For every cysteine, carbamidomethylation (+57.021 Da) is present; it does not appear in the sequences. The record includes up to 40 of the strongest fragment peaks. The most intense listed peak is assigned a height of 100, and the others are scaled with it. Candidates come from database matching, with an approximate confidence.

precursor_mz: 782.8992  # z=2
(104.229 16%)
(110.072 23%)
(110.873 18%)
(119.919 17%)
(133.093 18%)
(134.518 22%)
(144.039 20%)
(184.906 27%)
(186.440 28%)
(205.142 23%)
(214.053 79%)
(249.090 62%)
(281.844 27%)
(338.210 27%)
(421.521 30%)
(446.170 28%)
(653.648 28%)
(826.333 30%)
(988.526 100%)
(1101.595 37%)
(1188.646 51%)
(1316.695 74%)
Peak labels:
988.526: y8
1101.595: y9
1188.646: y10
1316.695: y11
249.090: b2
446.170: b4-H2O
Candidate sequences:
1. TM(ox)QSLEIELESLR: 90%
Elemental formula: C65H113N17O25S
Calculated monoisotopic mass: 1563.7814 Da
Precursor error: +1.5 ppm
Backbone bonds with an ion: 4 of 12
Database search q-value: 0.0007
Observed mass: 1563.784 Da
Residues whose order the peaks leave open: T1-M2, E6-R13

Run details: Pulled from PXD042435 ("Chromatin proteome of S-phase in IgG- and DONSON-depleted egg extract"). This one is from Xenopus laevis. Replicating chromatin from Xenopus laevis egg extract was isolated in mid S-phase to test the role of DONSON in DNA replication. Extract was immunodepleted with control IgG or DONSON antibodies, and the chromatin proteome was analysed by mass spectrometry after gel fractionation. The sample: material: egg extract replicating chromatin; fraction: band 09. The peptides result from digestion with trypsin. Instrument | Orbitrap Fusion Lumos.